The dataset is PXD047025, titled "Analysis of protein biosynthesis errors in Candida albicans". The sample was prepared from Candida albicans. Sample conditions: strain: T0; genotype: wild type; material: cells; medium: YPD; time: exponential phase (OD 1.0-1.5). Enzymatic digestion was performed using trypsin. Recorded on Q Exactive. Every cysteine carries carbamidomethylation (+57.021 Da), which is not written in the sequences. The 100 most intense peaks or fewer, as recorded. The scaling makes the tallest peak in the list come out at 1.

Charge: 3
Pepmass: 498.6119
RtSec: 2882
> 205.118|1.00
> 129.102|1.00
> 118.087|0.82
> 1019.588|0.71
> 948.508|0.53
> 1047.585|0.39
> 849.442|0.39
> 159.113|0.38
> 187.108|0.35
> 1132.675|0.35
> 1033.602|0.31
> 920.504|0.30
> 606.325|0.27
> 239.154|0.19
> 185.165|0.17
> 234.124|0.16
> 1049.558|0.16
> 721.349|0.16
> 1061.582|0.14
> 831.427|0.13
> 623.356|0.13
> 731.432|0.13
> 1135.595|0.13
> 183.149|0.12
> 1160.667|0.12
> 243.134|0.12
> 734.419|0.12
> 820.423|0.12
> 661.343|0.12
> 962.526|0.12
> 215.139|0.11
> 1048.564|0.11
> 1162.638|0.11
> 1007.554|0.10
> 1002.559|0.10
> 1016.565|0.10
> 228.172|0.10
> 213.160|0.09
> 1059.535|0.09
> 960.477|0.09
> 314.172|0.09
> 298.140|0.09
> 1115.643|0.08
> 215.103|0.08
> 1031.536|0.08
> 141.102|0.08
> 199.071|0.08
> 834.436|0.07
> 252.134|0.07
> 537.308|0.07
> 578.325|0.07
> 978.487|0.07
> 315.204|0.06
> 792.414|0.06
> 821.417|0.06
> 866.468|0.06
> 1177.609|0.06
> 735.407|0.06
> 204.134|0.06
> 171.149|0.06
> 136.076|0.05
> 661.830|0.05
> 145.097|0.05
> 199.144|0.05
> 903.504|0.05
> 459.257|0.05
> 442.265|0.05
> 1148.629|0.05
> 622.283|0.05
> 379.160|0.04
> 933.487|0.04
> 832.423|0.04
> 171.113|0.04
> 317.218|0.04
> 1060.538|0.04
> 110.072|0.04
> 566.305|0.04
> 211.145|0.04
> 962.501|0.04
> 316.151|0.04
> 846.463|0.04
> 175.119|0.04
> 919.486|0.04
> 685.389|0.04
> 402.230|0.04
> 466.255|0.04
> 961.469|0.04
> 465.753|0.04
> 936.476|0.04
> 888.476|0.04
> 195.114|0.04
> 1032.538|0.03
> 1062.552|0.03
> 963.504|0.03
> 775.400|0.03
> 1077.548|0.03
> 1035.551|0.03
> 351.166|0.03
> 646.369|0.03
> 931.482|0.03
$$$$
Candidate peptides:
* KVSSGFKDVVLESV - 0.99
PTMs: none
Molecular formula: C67H112N16O22
Calculated mass: 1492.8137 Da
Error: +0.1 ppm
Backbone bonds with an ion: 12 of 13
Observed mass: 1492.814 Da
Order not shown by the fragments: K1-V2
Peak identities:
y1 118.087
y2-H2O 187.108
y2 205.118
b2-NH3 211.145
b2 228.172
int(DVV) 314.172
b3 315.204
y3-H2O 316.151
int(SSGF) 379.160
b4 402.230
int(KDVV) 442.265
b5 459.257
b9-H2O(2+) 465.753
b9-NH3(2+) 466.255
b6 606.325
b7 734.419
b8-H2O 831.427
b8-H2O M+1 832.423
b8 849.442
b9-NH3 931.482
b9 948.508
a10 1019.588
b10 1047.585
a11 1132.675
b11 1160.667